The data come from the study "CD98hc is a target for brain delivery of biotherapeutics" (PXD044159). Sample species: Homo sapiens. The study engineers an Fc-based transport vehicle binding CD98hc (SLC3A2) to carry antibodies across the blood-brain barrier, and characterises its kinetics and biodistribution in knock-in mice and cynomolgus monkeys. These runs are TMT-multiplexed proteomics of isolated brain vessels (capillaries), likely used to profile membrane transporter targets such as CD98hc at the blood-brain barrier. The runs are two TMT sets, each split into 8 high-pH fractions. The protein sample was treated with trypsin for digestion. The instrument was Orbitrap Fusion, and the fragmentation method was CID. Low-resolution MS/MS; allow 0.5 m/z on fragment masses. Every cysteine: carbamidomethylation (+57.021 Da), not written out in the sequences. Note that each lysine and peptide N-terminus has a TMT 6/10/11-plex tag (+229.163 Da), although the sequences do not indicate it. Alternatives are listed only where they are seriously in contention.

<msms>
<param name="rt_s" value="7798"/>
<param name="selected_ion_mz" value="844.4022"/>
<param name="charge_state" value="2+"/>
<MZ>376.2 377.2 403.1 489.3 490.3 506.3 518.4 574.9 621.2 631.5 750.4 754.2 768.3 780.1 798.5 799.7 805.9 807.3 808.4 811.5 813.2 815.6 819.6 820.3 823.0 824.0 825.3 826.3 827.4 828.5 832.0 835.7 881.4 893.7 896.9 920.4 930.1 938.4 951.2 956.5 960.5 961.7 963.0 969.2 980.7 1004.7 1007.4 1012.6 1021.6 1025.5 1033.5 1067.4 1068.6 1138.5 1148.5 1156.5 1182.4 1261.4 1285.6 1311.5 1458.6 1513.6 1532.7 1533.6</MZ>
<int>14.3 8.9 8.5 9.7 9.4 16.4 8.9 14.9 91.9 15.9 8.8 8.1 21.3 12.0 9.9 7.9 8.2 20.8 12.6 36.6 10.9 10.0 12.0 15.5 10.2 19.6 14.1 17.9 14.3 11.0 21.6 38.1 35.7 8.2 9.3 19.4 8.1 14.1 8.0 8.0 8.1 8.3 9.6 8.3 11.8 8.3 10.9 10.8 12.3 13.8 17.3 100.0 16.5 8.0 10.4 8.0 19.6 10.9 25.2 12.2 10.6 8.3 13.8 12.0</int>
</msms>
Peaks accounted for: 403.1: y3 +NNR, 807.3: y7, 920.4: y8 +L, 1067.4: y9 +F, 1182.4: y10 +D, 1311.5: y11 +E, 377.2: b1 +F, 506.3: b2 +E, 621.2: b3 +D, 768.3: b4 +F, 881.4: b5 +L, 938.4: b6 +G, 1025.5: b7 +S, 1156.5: b8 +M, 1285.6: b9 +E, 1513.6: b11 +NN, 1007.4: b7-H2O, 1138.5: b8-H2O, 750.4: b4-H2O or y6, 835.7: p-H2O^2, 808.4: y7 13C, 1068.6: y9 13C
Possible identities: {"FEDFLGSMENNR": "near certain"}
Formula: C70[13C]4H111N18[15N]O24S
Calculated mass: 1686.7875 Da
Bonds covered: 10 of 11
Species: Homo sapiens
Observed mass: 1686.790 Da